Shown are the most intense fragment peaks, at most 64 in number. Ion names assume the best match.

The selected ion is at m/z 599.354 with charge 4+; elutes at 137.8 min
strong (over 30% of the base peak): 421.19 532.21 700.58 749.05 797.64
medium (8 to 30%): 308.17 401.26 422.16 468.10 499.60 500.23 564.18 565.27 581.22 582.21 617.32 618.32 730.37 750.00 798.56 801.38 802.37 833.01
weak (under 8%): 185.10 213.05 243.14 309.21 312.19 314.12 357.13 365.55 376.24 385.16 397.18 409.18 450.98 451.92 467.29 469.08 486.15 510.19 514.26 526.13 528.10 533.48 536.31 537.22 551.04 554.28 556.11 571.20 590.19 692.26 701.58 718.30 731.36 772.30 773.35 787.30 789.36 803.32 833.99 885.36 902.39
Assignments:
  564.18 y4
  692.26 y5
  902.39 y7
  700.58 y12(2+)
  749.05 y13(2+)
  499.60 y13(3+)
  797.64 y14(2+)
  532.21 y14(3+)
  833.01 y15(2+)
  308.17 b2
  421.19 b3
  617.32 b5
  730.37 b6
  801.38 b7
  401.26 b7(2+)
  500.23 b4-18
  581.22 b11-18(2+)
  422.16 b3+i
  565.27 y4+i
  618.32 b5+i
  731.36 b6+i
  802.37 b7+i
Shortlist:
  (cam)-LHIPVIAPPPSLAEPLKELFR (40%)
  LH(cam)IPVIAPPPSLAEPLKELFR (30%)
Neutral mass: 2393.387 Da

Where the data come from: Digest: trypsin. The method of fragmentation was HCD. Fragment tolerance: 0.5 m/z.